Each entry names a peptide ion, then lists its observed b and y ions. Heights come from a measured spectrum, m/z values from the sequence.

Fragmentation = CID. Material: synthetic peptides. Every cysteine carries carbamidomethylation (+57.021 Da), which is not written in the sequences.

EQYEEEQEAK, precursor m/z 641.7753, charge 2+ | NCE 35
218.150 (10.0) (y2)
258.108 (9.0) (b2)
347.193 (17.0) (y3)
421.172 (3.0) (b3)
475.251 (41.0) (y4)
513.225 (61.0) (y8^2+)
550.214 (2.0) (b4)
577.254 (10.0) (y9^2+)
604.294 (74.0) (y5)
679.257 (2.0) (b5)
733.336 (100.0) (y6)
808.300 (3.0) (b6)
862.379 (55.0) (y7)
936.358 (2.0) (b7)
1025.442 (49.0) (y8)
1065.401 (3.0) (b8)
1136.438 (3.0) (b9)

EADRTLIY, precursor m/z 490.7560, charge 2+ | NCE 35
182.081 (96.0) (y1)
295.165 (40.8) (y2)
343.677 (3.9) (b6^2+)
390.716 (10.5) (y6^2+)
400.219 (30.3) (b7^2+)
408.249 (2.6) (y3)
472.215 (14.5) (b4)
509.297 (1.3) (y4)
573.263 (1.3) (b5)
686.347 (26.3) (b6)
780.425 (5.3) (y6)
799.431 (100.0) (b7)

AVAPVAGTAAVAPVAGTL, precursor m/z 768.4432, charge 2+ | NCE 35
242.150 (2.0) (b3)
339.203 (2.0) (b4)
361.208 (2.0) (y4)
438.271 (8.0) (b5)
509.308 (5.0) (b6)
557.329 (24.0) (y6)
566.330 (2.0) (b7)
628.366 (87.0) (y7)
667.377 (9.0) (b8)
727.435 (13.0) (y8)
738.414 (22.0) (b9)
798.472 (15.0) (y9)
809.452 (11.0) (b10)
869.509 (6.0) (y10)
908.520 (100.0) (b11)
970.557 (3.0) (y11)
979.557 (26.0) (b12)
1027.578 (7.0) (y12)
1076.610 (1.0) (b13)
1098.615 (17.0) (y13)
1175.678 (7.0) (b14)
1246.715 (3.0) (b15)
1294.737 (12.0) (y15)
1303.737 (2.0) (b16)

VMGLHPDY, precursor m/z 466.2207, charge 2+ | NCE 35
182.081 (6.0) (y1)
231.116 (21.0) (b2)
288.138 (2.0) (b3)
375.684 (4.0) (b7^2+)
394.161 (9.0) (y3)
401.222 (3.0) (b4)
416.687 (33.0) (y7^2+)
531.220 (4.0) (y4)
538.281 (8.0) (b5)
644.304 (2.0) (y5)
701.325 (100.0) (y6)
750.360 (7.0) (b7)
832.366 (23.0) (y7)

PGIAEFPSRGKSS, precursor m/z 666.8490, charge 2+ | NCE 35
268.166 (14.0) (b3)
311.169 (9.0) (y6^2+)
339.203 (12.0) (b4)
378.198 (2.0) (y4)
433.230 (3.0) (y8^2+)
468.245 (19.0) (b5)
478.253 (2.0) (b9^2+)
497.751 (1.0) (y9^2+)
506.764 (1.0) (b10^2+)
533.270 (8.0) (y10^2+)
534.299 (4.0) (y5)
570.812 (40.0) (b11^2+)
589.812 (7.0) (y11^2+)
614.328 (38.0) (b12^2+)
615.314 (26.0) (b6)
618.323 (12.0) (y12^2+)
621.331 (6.0) (y6)
712.366 (2.0) (b7)
718.384 (100.0) (y7)
865.453 (77.0) (y8)
955.500 (6.0) (b9)
994.495 (34.0) (y9)
1012.521 (2.0) (b10)
1065.532 (34.0) (y10)
1140.616 (2.0) (b11)
1178.616 (2.0) (y11)
1235.638 (2.0) (y12)

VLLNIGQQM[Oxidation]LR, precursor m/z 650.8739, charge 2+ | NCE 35
213.160 (6.0) (b2)
288.203 (5.0) (y2)
326.244 (4.0) (b3)
431.234 (4.0) (y7^2+)
435.238 (7.0) (y3)
440.287 (15.0) (b4)
488.256 (6.0) (y8^2+)
544.798 (52.0) (y9^2+)
553.371 (27.0) (b5)
563.297 (13.0) (y4)
601.340 (7.0) (y10^2+)
610.392 (6.0) (b6)
691.356 (10.0) (y5)
738.451 (5.0) (b7)
748.377 (100.0) (y6)
861.461 (22.0) (y7)
866.509 (3.0) (b8)
975.504 (24.0) (y8)
1013.545 (3.0) (b9)
1088.588 (9.0) (y9)
1126.629 (6.0) (b10)

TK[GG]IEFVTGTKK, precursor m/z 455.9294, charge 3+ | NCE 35
147.113 (2.0) (y1)
217.142 (2.0) (y4^2+)
267.666 (23.0) (y5^2+)
317.200 (11.0) (y6^2+)
344.193 (8.0) (b2)
367.198 (4.0) (b5^2+)
376.255 (20.0) (y3)
390.734 (11.0) (y7^2+)
416.732 (25.0) (b6^2+)
433.277 (33.0) (y4)
467.256 (7.0) (b7^2+)
495.766 (1.0) (b8^2+)
511.798 (37.0) (y9^2+)
534.325 (100.0) (y5)
586.320 (13.0) (b4)
610.338 (3.0) (b10^2+)
633.393 (14.0) (y6)
733.388 (47.0) (b5)
780.461 (3.0) (y7)
832.456 (16.0) (b6)
1091.573 (1.0) (b9)

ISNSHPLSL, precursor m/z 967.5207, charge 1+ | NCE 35
429.271 (13.0) (y4)
539.257 (100.0) (b5)
566.330 (5.0) (y5)
636.310 (8.0) (b6)
653.362 (4.0) (y6)
749.394 (45.0) (b7)
767.405 (8.0) (y7)
836.426 (46.0) (b8)
854.437 (14.0) (y8)

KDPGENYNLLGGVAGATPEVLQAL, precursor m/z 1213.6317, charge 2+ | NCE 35
398.203 (2.1) (b4)
444.282 (7.2) (y4)
527.246 (7.2) (b5)
543.350 (3.1) (y5)
629.807 (3.1) (b12^2+)
641.289 (7.2) (b6)
672.393 (4.1) (y6)
679.341 (1.0) (b13^2+)
743.370 (3.1) (b15^2+)
769.445 (62.9) (y7)
778.889 (7.2) (b16^2+)
804.352 (7.2) (b7)
829.413 (6.2) (b17^2+)
870.493 (29.9) (y8)
877.939 (3.1) (b18^2+)
918.395 (10.3) (b8)
941.530 (9.3) (y9)
942.460 (9.3) (b19^2+)
991.995 (14.4) (b20^2+)
998.552 (25.8) (y10)
1031.479 (30.9) (b9)
1048.537 (21.7) (b21^2+)
1069.589 (46.4) (y11)
1112.566 (54.6) (b22^2+)
1144.563 (63.9) (b10)
1148.084 (100.0) (b23^2+)
1168.657 (14.4) (y12)
1201.585 (9.3) (b11)
1225.679 (3.1) (y13)
1258.606 (9.3) (b12)
1282.700 (36.1) (y14)
1357.675 (68.0) (b13)
1395.784 (16.5) (y15)
1428.712 (57.7) (b14)
1485.733 (11.3) (b15)
1508.868 (5.2) (y16)
1556.770 (59.8) (b16)
1622.911 (5.2) (y17)
1657.818 (83.5) (b17)
1754.871 (2.1) (b18)
1785.974 (4.1) (y18)
1883.913 (7.2) (b19)
1900.017 (4.1) (y19)
1982.982 (18.6) (b20)

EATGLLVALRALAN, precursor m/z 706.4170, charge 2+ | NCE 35
204.098 (5.0) (y2)
317.182 (3.0) (y3)
388.219 (6.0) (y4)
470.801 (1.0) (y9^2+)
472.240 (4.0) (b5)
512.811 (2.0) (b10^2+)
527.343 (4.0) (y10^2+)
544.320 (16.0) (y5)
548.330 (26.0) (b11^2+)
555.853 (8.0) (y11^2+)
585.324 (10.0) (b6)
604.872 (43.0) (b12^2+)
606.377 (11.0) (y12^2+)
640.390 (100.0) (b13^2+)
641.896 (54.0) (y13^2+)
657.404 (15.0) (y6)
684.393 (29.0) (b7)
728.441 (12.0) (y7)
755.430 (8.0) (b8)
827.510 (7.0) (y8)
868.514 (8.0) (b9)
940.594 (5.0) (y9)
1024.615 (17.0) (b10)
1095.652 (20.0) (b11)
1110.699 (2.0) (y11)
1208.736 (50.0) (b12)
1211.747 (1.0) (y12)
1279.773 (4.0) (b13)

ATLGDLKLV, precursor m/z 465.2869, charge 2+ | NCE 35
173.092 (25.4) (b2)
231.170 (41.8) (y2)
286.176 (6.0) (b3)
343.198 (10.4) (b4)
350.205 (1.5) (b7^2+)
359.265 (13.4) (y3)
379.245 (83.6) (y7^2+)
406.747 (23.9) (b8^2+)
429.768 (14.9) (y8^2+)
458.225 (14.9) (b5)
472.349 (13.4) (y4)
571.309 (17.9) (b6)
587.376 (17.9) (y5)
644.398 (100.0) (y6)
699.404 (56.7) (b7)
757.482 (91.1) (y7)
812.488 (98.5) (b8)
858.529 (1.5) (y8)

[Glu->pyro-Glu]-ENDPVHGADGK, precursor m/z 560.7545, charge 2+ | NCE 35
204.134 (24.0) (y2)
226.082 (2.0) (b2)
292.643 (7.0) (y6^2+)
319.161 (5.0) (y3)
341.109 (4.0) (b3)
342.177 (2.0) (y7^2+)
390.198 (3.0) (y4)
390.704 (100.0) (y8^2+)
438.162 (20.0) (b4)
447.220 (55.0) (y5)
448.217 (15.0) (y9^2+)
537.230 (9.0) (b5)
584.279 (58.0) (y6)
674.289 (35.0) (b6)
683.347 (5.0) (y7)
731.311 (5.0) (b7)
780.400 (9.0) (y8)
802.348 (10.0) (b8)
917.375 (60.0) (b9)
974.396 (9.0) (b10)

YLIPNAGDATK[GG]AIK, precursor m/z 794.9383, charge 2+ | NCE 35
277.155 (9.0) (b2)
390.239 (4.0) (b3)
459.256 (1.0) (y8^2+)
487.292 (1.0) (b4)
551.796 (1.0) (y10^2+)
573.372 (3.0) (y4)
600.323 (100.0) (y11^2+)
601.334 (18.0) (b5)
656.865 (28.0) (y12^2+)
665.344 (2.0) (b12^2+)
672.372 (5.0) (b6)
674.420 (2.0) (y5)
713.407 (1.0) (y13^2+)
721.886 (3.0) (b13^2+)
729.393 (3.0) (b7)
745.457 (7.0) (y6)
844.420 (1.0) (b8)
860.484 (2.0) (y7)
917.505 (8.0) (y8)
988.542 (5.0) (y9)
1016.505 (1.0) (b10)
1102.585 (2.0) (y10)
1199.638 (41.0) (y11)
1258.643 (1.0) (b11)
1312.722 (1.0) (y12)
1442.764 (3.0) (b13)

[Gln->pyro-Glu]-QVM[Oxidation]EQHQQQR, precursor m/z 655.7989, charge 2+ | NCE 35
303.178 (15.0) (y2)
348.680 (7.0) (y5^2+)
358.143 (34.0) (b3)
376.655 (1.0) (b6^2+)
412.710 (16.0) (y6^2+)
431.236 (62.0) (y3)
440.685 (5.0) (b7^2+)
477.231 (10.0) (y7^2+)
487.186 (19.0) (b4)
550.749 (39.0) (y8^2+)
559.295 (91.0) (y4)
600.283 (1.0) (y9^2+)
615.244 (100.0) (b5)
696.354 (98.0) (y5)
752.303 (36.0) (b6)
824.412 (23.0) (y6)
880.362 (40.0) (b7)
953.455 (13.0) (y7)
1008.420 (17.0) (b8)
1136.479 (14.0) (b9)